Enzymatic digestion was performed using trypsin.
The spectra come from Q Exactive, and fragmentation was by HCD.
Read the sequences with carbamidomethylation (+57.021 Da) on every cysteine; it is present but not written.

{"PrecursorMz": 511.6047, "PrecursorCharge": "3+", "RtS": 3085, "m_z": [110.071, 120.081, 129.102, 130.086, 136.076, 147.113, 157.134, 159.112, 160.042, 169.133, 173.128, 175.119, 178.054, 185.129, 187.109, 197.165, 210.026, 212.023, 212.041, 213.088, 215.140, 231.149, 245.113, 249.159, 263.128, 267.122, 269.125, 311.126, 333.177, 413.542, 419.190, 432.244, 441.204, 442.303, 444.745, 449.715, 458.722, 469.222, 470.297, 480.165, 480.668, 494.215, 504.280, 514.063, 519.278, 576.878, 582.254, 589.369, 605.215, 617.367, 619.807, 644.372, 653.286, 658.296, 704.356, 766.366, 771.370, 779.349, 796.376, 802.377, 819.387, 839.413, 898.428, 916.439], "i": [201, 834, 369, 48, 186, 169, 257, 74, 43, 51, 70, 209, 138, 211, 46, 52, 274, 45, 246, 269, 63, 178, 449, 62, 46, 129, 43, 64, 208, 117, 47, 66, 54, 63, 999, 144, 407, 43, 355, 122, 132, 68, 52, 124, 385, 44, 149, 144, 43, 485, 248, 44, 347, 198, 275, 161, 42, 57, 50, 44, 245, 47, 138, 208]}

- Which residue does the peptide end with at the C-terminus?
  Residue: lysine (K).

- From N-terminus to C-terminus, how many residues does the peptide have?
  The peptide is 14 residues long.

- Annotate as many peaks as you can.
  147.113 = y1 +K; 333.177 = y3 +GE; 432.244 = y4 +V; 519.278 = y5 +S; 704.356 = y7 +GQ; 819.387 = y8 +N(deam); 916.439 = y9 +P; 458.722 = y9++; 470.297 = b4; 617.367 = b5 +F; 129.102 = y1-H2O; 130.086 = y1-NH3; 898.428 = y9-H2O; 449.715 = y9-H2O++; 442.303 = a4; 589.369 = a5; 120.081 = F immonium

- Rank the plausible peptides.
    KVELFPN(deam)GQSVGEK | firm

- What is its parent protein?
  Pulmonary surfactant-associated protein D (SFTPD, P35247), residues 250 to 263.

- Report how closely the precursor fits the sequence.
  The error is +2.6 ppm, given a calculated m/z of 511.6034.